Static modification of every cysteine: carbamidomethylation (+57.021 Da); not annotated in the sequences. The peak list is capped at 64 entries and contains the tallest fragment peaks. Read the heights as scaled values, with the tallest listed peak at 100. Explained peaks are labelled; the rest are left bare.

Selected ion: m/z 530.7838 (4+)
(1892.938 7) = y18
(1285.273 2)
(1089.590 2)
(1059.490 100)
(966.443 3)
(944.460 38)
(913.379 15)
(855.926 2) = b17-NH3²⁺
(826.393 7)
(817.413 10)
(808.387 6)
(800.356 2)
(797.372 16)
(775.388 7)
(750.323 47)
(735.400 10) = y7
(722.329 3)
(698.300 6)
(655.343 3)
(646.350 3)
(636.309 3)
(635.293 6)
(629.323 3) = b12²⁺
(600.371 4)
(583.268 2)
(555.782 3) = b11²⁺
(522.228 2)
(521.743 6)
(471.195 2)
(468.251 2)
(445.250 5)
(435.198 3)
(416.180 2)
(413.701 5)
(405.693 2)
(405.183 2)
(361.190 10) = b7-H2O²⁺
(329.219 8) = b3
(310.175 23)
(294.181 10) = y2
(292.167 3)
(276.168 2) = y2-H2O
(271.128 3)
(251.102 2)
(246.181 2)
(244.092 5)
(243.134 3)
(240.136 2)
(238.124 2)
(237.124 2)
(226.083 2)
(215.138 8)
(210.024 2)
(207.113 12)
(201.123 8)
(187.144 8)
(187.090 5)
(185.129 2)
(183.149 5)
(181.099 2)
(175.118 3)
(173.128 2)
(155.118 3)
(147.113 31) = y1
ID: KVTGEHSGTVNFKDGAVVFK
Certainty: fairly confident
Formula: C95H150N26O29 | Calculated monoisotopic mass: 2119.1062 Da | Explained intensity: 17% | Bond coverage: 7 of 19 | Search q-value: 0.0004 | Observed mass: 2119.106 Da | Residues whose order the peaks leave open: K1-V2, G4-N11, D14-V18

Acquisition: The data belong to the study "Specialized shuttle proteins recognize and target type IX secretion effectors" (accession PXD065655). Organism: Flavobacterium johnsoniae. Sample details: strain: CJ1827 (streptomycin-resistant derivative of ATCC 17061); material: cell lysate; medium: Casitone Yeast Extract (CYE); extract: anti-GFP co-immunoprecipitation after DSSO cross-linking. Cleaved with trypsin. Instrument for these spectra: Q Exactive Plus. Where isotope peaks gave a fragment's charge, it was converted to its singly charged m/z.